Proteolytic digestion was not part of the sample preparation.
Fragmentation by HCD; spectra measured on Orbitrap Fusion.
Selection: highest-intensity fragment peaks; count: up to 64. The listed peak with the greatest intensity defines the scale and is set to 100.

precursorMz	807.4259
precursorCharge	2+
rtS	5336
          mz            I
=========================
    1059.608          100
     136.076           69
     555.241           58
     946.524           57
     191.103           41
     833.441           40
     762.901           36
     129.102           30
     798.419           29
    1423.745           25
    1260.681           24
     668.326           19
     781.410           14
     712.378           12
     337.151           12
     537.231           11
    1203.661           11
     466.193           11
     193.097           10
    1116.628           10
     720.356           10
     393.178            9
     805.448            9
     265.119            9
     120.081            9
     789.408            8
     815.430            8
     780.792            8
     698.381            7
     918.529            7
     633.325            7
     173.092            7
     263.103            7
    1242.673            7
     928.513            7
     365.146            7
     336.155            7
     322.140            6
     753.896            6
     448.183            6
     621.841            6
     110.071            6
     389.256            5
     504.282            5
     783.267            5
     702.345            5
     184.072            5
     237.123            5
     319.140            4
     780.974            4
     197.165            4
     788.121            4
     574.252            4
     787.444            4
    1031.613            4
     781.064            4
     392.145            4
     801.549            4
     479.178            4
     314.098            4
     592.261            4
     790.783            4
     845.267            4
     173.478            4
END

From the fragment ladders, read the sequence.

Precursor record: m/z 807.4259 | charge 2+ | neutral mass 1612.837 Da.

Reading from the C-terminal end, the y series starts at water plus a proton (19.018):
y2 191.103: +172.085 = a gap that could be A + T
y? 555.241: +364.138 = a gap, not read here
y? 668.326: +113.085 = L/I
y? 781.410: +113.084 = L/I
MH+ minus the last y ion: 832.43 = a gap, not read here

The b series goes from the N-terminus, and its starting value is a proton (1.007):
b? 389.256: +388.249 = a gap, not read here
b? 504.282: +115.026 = D
b? 633.325: +129.043 = E
b? 720.356: +87.031 = S
b? 833.441: +113.085 = L/I
b? 946.524: +113.083 = L/I
b? 1059.608: +113.084 = L/I
b? 1116.628: +57.020 = G
b? 1203.661: +87.033 = S
b? 1260.681: +57.020 = G
b? 1423.745: +163.064 = Y
From the final b ion to the whole peptide (MH+ minus water): 172.09 = a gap that could be A + T

These singly charged ions give only part of the sequence: <388.249>DESLLLGSGY<172.085>. Leu and Ile weigh the same, so both are written L.

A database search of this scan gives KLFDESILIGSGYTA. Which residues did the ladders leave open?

- KLF: calculated 388.247, observed 388.249
- TA: calculated 172.085, observed 172.085
Its calculated mass is 1612.835 Da, and the precursor gives 1612.837.

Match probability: 99%
Fragment annotation:
| m/z | ion |
|---|---|
| 191.103 | y2 |
| 555.241 | y6 |
| 668.326 | y7 |
| 781.410 | y8 |
| 389.256 | b3 |
| 504.282 | b4 |
| 633.325 | b5 |
| 720.356 | b6 |
| 833.441 | b7 |
| 946.524 | b8 |
| 1059.608 | b9 |
| 1116.628 | b10 |
| 1203.661 | b11 |
| 1260.681 | b12 |
| 1423.745 | b13 |
| 712.378 | b13^2+ |
| 762.901 | b14^2+ |
| 173.092 | y2-H2O |
| 336.155 | y3-H2O |
| 393.178 | y4-H2O |
| 537.231 | y6-H2O |
| 702.345 | b6-H2O |
| 815.430 | b7-H2O |
| 928.513 | b8-H2O |
| 1242.673 | b12-H2O |
| 621.841 | b12-H2O^2+ |
| 753.896 | b14-H2O^2+ |
| 805.448 | a7 |
| 918.529 | a8 |
| 1031.613 | a9 |
| 798.419 | prec-H2O^2+ |
| 237.123 | int(YT-CO) |
| 263.103 | int(FD) |
| 265.119 | int(YT) |
| 322.140 | int(GYT) |
| 365.146 | int(GSGY) |
| 392.145 | int(FDE) |
| 479.178 | int(FDES) |
| 120.081 | imm F |
| 136.076 | imm Y |